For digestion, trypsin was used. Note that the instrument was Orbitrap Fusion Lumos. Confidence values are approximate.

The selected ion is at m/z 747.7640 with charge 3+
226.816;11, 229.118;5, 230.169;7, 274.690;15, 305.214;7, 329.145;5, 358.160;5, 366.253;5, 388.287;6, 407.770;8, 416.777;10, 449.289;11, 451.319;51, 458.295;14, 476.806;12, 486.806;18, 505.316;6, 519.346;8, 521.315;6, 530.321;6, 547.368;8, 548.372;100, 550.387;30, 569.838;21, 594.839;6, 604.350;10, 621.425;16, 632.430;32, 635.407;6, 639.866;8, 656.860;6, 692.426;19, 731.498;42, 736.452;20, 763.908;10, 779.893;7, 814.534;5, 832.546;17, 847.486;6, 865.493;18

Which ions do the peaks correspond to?
y1	451.32
y2	550.39
y3	621.43
y4	736.45
y5	865.49
b2	519.35
b3	632.43
b4	731.50
b5	832.55
y5-H2O	847.49
b5-H2O	814.53
internal VE	229.12
intact tag	305.21

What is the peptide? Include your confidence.
1. (tmtpro)-TLLVTTGSEAVEN(deam)AVK(tmtpro) (prob. 0.99)